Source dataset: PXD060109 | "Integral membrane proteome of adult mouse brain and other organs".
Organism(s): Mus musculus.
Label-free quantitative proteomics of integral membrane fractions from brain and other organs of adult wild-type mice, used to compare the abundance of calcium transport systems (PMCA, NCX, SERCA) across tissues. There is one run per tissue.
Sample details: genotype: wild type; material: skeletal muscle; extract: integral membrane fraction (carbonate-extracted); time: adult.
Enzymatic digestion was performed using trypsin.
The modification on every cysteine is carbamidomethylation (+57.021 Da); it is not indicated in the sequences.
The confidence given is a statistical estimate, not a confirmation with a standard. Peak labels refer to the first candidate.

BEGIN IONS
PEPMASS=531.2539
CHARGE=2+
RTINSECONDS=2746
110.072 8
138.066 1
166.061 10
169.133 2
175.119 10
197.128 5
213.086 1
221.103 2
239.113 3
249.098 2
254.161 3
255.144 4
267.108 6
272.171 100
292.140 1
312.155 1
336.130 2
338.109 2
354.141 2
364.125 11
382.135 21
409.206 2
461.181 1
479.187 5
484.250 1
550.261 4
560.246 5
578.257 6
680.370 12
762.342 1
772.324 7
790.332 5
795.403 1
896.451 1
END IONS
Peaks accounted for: 175.119 -> y1 +R; 272.171 -> y2 +P; 484.250 -> y4 +PD; 680.370 -> y6 +PV; 795.403 -> y7 +D; 896.451 -> y8 +T; 166.061 -> b1 +(+27.99)-H; 267.108 -> b2 +T; 382.135 -> b3 +D; 479.187 -> b4 +P; 578.257 -> b5 +V; 790.332 -> b7 +PD; 254.161 -> y2-H2O; 255.144 -> y2-NH3; 249.098 -> b2-H2O; 364.125 -> b3-H2O; 461.181 -> b4-H2O; 560.246 -> b5-H2O; 772.324 -> b7-H2O; 138.066 -> a1; 239.113 -> a2; 354.141 -> a3; 550.261 -> a5; 762.342 -> a7; 169.133 -> int. PV-CO; 197.128 -> int. PV; 213.086 -> int. DP; 312.155 -> int. DPV; 409.206 -> int. DPVP; 110.072 -> Imm-H
What it could be:
- (+27.99)-HTDPVPDPR (confidence 0.85)
- another sequence or form (confidence 0.15)
PTMs: formylation on the N-terminus | Molecular formula: C45H68N14O16 | Error: -0.5 ppm | Backbone bonds with an ion: 7 of 8 | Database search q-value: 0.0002 | Stretches of unproven order: P6-D7